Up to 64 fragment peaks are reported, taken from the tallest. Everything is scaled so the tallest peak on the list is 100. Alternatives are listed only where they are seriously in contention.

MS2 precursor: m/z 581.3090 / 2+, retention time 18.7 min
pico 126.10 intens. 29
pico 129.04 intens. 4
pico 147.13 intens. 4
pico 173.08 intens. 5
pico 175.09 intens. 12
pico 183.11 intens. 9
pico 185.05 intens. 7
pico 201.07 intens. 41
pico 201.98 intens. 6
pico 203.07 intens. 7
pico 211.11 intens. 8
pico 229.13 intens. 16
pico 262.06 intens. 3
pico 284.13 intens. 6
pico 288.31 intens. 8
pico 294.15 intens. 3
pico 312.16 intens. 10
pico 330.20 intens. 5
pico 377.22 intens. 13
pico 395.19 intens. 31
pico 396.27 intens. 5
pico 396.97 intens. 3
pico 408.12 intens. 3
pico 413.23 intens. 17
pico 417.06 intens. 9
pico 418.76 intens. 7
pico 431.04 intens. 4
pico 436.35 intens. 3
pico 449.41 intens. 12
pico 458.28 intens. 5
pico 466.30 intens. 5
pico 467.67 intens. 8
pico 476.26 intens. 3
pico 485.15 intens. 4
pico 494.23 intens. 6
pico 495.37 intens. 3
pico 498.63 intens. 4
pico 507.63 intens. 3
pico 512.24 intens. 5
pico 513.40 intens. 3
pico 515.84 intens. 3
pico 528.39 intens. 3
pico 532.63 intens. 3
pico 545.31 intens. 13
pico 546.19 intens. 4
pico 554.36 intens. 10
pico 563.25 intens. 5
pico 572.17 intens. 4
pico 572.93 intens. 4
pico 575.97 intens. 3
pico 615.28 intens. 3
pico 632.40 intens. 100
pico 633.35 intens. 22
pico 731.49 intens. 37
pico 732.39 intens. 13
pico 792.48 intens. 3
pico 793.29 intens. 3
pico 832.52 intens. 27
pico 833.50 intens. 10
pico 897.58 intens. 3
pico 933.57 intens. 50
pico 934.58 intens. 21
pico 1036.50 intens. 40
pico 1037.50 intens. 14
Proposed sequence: EVTTVSQELR [secure, 99%]
Calculated monoisotopic mass: 1160.6037 Da; Mass error: -0.2 ppm; Explained intensity: 60%; Bond coverage: 7 of 9; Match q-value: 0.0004; Source protein: 3-dehydroquinate dehydratase (aroQ, B8I3C9); Location: 34-43; Protein's organism: Ruminiclostridium cellulolyticum; Stretches of unproven order: E1-V2, Q7-E8
Interpreted peaks: y5 = 632.40, y8 = 933.57, a2 = 201.07, y6 = 731.49, y7 = 832.52, y5 iso1 = 633.35, y8 iso1 = 934.58, b4-H2O = 413.23, b2 = 229.13, y4 = 545.31, y6 iso1 = 732.39, y1 = 175.09, y7 iso1 = 833.50, b3-H2O = 312.16, y7(2+) = 417.06, y8(2+) = 467.67, y2 = 288.31, b2-H2O = 211.11, b5-H2O = 512.24, b3 = 330.20, y4 iso1 = 546.19, y4-NH3 = 528.39, y5-NH3 = 615.28

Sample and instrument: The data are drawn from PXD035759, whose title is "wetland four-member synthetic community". Sample details: organism: Ruminiclostridium cellulolyticum + Desulfovibrio vulgaris + Methanospirillum hungatei + Methanosaeta concilii; strain: H10 + Hildenborough + JF-1 + GP6; material: cells (quad-culture cell pellet); medium: modified VM medium with 10 g/L cellulose. Protease used: trypsin. MS2 spectra: HCD, acquired on LTQ Orbitrap Elite. Fragments were measured at unit resolution, so match them within 0.5 m/z.